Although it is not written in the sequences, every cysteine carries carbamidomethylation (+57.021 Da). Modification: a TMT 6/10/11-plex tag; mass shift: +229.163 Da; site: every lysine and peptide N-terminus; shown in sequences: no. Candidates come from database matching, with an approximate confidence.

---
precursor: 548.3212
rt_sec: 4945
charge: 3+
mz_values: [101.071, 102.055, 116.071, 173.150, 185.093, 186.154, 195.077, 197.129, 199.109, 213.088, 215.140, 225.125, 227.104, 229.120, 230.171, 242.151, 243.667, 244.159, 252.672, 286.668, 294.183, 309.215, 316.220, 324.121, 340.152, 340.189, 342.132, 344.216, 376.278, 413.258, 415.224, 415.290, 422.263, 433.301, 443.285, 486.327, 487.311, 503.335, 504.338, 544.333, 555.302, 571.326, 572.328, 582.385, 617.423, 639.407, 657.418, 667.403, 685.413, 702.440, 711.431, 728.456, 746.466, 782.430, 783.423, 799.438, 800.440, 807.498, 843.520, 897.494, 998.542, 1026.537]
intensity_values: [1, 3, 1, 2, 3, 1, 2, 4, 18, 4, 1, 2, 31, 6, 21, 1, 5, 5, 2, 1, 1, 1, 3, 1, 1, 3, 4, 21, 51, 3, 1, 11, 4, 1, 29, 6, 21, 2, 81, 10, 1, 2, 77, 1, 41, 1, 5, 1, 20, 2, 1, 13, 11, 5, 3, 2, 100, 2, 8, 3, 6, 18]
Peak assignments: 376.278 -> y1; 504.338 -> y2; 252.672 -> y2++; 617.423 -> y3; 309.215 -> y3++; 746.466 -> y4; 843.520 -> y5; 422.263 -> y5++; 344.216 -> b1; 443.285 -> b2; 572.328 -> b3; 685.413 -> b4; 800.440 -> b5; 897.494 -> b6; 1026.537 -> b7; 486.327 -> y2-H2O; 487.311 -> y2-NH3; 244.159 -> y2-NH3++; 728.456 -> y4-H2O; 413.258 -> y5-H2O++; 555.302 -> b3-NH3; 667.403 -> b4-H2O; 782.430 -> b5-H2O; 316.220 -> a1; 415.290 -> a2; 544.333 -> a3; 657.418 -> a4; 998.542 -> a7; 185.093 -> internal-DP-CO; 199.109 -> internal-PE-CO; 213.088 -> internal-DP; 227.104 -> internal-PE; 229.120 -> internal-VE; 242.151 -> internal-IQ; 324.121 -> internal-DPE-H2O; 340.189 -> internal-PEI; 342.132 -> internal-DPE; 101.071 -> imm. Q; 102.055 -> imm. E; 230.171 -> tag ion
Best match: NVEIDPEIQK
Reliability: 98%
Molecular formula: C67[13C]8H125N15[15N]2O23; Theoretical neutral mass: 1641.9343 Da; Precursor mass error: +4.5 ppm; Backbone bonds with an ion: 9 of 9; Order not shown by the fragments: none

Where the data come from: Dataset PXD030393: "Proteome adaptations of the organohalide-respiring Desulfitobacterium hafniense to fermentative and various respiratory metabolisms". Sample origin: Desulfitobacterium hafniense DCB-2. The sample: strain: DCB-2; material: cells; extract: OFF-Gel peptide fraction; fraction: 01. The peptides result from digestion with trypsin. Instrument: Orbitrap Fusion Lumos; fragmentation: HCD.